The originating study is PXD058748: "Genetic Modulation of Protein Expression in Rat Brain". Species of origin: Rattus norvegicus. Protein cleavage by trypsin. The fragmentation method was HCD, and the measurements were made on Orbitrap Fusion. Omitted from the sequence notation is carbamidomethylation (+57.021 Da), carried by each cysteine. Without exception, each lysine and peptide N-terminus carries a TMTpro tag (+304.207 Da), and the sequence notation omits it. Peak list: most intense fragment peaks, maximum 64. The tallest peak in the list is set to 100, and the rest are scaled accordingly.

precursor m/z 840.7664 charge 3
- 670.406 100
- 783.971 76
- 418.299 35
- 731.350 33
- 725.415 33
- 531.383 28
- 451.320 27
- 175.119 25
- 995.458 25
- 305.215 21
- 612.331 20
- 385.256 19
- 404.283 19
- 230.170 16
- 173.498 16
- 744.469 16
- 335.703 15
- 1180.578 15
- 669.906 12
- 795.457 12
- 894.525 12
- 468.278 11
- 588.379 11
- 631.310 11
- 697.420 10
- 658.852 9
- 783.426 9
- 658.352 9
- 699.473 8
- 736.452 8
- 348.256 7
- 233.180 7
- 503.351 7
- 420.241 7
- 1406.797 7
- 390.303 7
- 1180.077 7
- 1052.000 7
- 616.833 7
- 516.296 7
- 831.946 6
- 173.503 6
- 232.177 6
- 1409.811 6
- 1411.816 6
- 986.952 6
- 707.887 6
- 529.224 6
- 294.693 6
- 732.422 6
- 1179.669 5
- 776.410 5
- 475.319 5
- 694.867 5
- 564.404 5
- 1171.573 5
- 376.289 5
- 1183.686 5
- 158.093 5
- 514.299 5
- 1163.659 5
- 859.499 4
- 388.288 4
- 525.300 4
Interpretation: LLPAASSDAESGTGSSDREPLR (90%)
Modified residues: only the fixed ones; Calculated mass: 2519.2788 Da; Precursor mass error: -0.6 ppm; Share of listed intensity explained: 41%; Cleavages seen: 9 of 21; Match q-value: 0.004; Organism: Rattus norvegicus; Order taken from the database: P3-A4, A5-D8, A9-E10, S11-D17, P20-L21
Fragment assignments: 158.09 = y1-NH3; 175.12 = y1; 305.22 = cleaved tag; 335.70 = y5++; 385.26 = y3; 390.30 = a1; 418.30 = b1; 514.30 = y4; 529.22 = PAASSD internal; 531.38 = b2; 631.31 = y12++; 670.41 = y5; 699.47 = b4; 731.35 = y14++; 986.95 = y20-NH3++; 995.46 = y20++; 1052.00 = y21++